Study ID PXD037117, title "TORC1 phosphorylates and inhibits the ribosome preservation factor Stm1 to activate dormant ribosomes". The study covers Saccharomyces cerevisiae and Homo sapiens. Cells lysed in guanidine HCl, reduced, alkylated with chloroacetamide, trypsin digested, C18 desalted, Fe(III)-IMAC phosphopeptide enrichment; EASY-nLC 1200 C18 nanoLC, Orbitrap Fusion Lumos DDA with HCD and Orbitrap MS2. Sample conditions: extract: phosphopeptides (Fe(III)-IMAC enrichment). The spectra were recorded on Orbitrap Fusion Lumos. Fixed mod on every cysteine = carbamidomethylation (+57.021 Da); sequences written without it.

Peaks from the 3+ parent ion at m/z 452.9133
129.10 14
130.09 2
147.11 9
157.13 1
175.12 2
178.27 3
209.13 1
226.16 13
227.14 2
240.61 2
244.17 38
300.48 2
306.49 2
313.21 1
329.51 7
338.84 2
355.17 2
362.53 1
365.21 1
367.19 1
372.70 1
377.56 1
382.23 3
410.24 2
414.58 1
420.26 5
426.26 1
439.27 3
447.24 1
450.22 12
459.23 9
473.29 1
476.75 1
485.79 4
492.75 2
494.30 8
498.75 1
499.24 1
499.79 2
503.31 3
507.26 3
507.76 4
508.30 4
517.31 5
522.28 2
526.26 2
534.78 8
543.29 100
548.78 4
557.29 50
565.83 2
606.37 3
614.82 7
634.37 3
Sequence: RRS[Phospho]PRPSPVPK
Estimated probability: 0.95
PTMs: phosphorylation on S3; Molecular formula: C55H98N21O17P; Calculated monoisotopic mass: 1355.7187 Da; Mass error: -0.5 ppm; Cleavages seen: 7 of 10; Residues whose order the peaks leave open: P4-R5, P6-S7
Annotation: y1 = 147.11, y2 = 244.17, y8²⁺ = 439.27, b2 = 313.21, b3²⁺ = 240.61, b5²⁺ = 367.19, b7²⁺ = 459.23, b8²⁺ = 507.76, b9²⁺ = 557.29, y1-H2O = 129.10, y1-NH3 = 130.09, y2-H2O = 226.16, y2-NH3 = 227.14, b3-H3PO4 = 382.23, b7-H3PO4²⁺ = 410.24, b7-H2O²⁺ = 450.22, b8-H2O²⁺ = 498.75, b8-NH3²⁺ = 499.24, b9-H3PO4²⁺ = 508.30, b9-NH3²⁺ = 548.78, p-H3PO4³⁺ = 420.26, p-NH3³⁺ = 447.24, internal-PRPSPV = 634.37